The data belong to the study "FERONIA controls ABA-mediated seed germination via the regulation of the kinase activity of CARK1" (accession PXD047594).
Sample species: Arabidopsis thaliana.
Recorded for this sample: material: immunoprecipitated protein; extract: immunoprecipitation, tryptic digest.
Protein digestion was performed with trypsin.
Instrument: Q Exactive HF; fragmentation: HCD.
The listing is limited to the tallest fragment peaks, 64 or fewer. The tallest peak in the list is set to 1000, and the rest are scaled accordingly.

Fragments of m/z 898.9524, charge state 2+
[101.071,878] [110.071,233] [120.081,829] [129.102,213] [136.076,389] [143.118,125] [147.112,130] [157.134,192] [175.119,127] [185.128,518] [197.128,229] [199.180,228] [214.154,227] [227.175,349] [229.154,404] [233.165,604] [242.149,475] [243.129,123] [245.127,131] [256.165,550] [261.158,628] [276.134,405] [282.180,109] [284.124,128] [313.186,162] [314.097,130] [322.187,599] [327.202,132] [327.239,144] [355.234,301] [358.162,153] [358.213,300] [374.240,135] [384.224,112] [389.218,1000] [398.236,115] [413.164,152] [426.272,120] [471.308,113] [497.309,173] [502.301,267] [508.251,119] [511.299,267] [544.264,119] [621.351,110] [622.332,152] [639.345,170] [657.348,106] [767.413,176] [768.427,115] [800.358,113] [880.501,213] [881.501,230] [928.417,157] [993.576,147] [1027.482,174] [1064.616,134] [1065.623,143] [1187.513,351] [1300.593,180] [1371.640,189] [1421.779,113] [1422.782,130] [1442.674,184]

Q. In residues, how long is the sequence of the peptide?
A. Length: 16 residues.

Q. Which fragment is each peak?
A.
175.119 → y1
322.187 → y2
508.251 → y4
800.358 → y6
928.417 → y7
1027.482 → y8
1187.513 → y9
1300.593 → y10
1371.640 → y11
1442.674 → y12
185.128 → b2
256.165 → b3
355.234 → b4
426.272 → b5
497.309 → b6
157.134 → a2
327.239 → a4
242.149 → int(AAV)
313.186 → int(AAVA)
101.071 → Imm-Q
120.081 → Imm-F
136.076 → Imm-Y

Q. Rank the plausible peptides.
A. LAAVAALC(cam)VQYEADFR 99%

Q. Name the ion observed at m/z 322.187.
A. Identity of m/z 322.187: y2 - the last 2 residues (FR), charge 1+.

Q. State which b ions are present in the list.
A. b2, b3, b4, b5 and b6.

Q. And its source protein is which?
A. Probable receptor-like protein kinase At2g47060 (At2g47060, O80719), residues 324 to 339 (not unique: other genes encoding it, 6).